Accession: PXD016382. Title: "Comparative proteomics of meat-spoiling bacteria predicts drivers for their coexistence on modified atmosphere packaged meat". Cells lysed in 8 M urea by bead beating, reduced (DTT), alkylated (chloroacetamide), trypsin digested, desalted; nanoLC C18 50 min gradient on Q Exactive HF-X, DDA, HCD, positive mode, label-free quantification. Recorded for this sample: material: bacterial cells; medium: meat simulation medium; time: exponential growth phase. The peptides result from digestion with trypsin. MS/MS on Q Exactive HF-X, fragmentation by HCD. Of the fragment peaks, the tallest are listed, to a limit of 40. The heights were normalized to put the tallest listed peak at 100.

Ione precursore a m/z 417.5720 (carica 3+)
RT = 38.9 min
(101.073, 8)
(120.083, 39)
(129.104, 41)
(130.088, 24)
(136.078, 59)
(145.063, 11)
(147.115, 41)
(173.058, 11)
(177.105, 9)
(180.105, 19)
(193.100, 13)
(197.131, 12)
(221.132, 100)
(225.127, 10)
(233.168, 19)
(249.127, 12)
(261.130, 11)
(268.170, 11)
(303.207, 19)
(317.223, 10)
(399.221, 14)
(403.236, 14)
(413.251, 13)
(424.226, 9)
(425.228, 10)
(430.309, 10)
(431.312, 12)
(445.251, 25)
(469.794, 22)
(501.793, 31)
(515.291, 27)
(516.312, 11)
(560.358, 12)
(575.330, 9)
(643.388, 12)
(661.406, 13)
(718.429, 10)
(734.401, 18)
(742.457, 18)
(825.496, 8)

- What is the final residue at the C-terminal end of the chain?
  K = lysine.

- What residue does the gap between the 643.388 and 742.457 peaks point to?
  Spacing 99.069 -> valine (V), residue mass 99.068.

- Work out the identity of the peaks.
  147.12 y1; 303.21 y3; 515.29 y5; 643.39 y6; 742.46 y7; 445.25 y8²⁺; 501.79 y9²⁺; 575.33 y10²⁺; 249.13 b2; 129.10 y1-H2O; 130.09 y1-NH3; 825.50 y8-CH4SO; 413.25 y8-CH4SO²⁺; 469.79 y9-CH4SO²⁺; 221.13 a2; 145.06 int(DG-CO); 173.06 int(DG); 261.13 int(IM[+15.9949]); 120.08 immonium F

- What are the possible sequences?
  TFIM[+15.9949]VKPDGVK
Posterior probability: 0.99
Alternative assignments: none

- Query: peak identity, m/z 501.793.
  That peak, m/z 501.793, is y9²⁺: the last 9 residues (IMVKPDGVK), charge 2+.

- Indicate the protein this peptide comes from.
  Nucleoside diphosphate kinase (ndk, A0A2X0RLA0, Brochothrix thermosphacta), residues 4 to 14.